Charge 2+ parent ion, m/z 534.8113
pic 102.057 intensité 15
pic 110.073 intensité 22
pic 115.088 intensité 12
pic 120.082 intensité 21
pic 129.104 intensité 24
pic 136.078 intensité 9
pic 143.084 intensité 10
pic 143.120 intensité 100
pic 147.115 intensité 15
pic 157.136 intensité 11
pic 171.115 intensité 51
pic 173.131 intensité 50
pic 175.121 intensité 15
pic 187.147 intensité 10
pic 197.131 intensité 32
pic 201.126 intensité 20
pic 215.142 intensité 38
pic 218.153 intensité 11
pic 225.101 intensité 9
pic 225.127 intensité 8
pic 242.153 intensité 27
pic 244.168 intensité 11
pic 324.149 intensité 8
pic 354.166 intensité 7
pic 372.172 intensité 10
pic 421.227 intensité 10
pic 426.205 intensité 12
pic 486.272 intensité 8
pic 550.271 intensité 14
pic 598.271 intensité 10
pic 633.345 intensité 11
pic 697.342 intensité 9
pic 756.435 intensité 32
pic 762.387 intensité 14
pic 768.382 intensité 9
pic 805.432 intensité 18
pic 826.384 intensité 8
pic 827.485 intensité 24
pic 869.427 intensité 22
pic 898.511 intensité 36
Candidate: GIAASN[-17.0265]GIAIAK
Estimated confidence: very weak, 35%
Other possibilities: -
Precursor neutral mass: 1067.608 Da
Peak annotations: 147.115 (y1 +K), 218.153 (y2 +A), 756.435 (y8), 898.511 (y10 +AA), 171.115 (b2 +GI), 242.153 (b3 +A), 129.104 (y1-H2O), 201.126 (y2-NH3), 143.120 (a2)

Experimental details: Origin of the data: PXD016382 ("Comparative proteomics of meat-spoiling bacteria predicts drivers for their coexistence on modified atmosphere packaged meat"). Recorded for this sample: material: bacterial cells; medium: meat simulation medium; time: exponential growth phase. The peptides come from proteins digested with trypsin. Note that the data were acquired on Q Exactive HF-X with HCD fragmentation.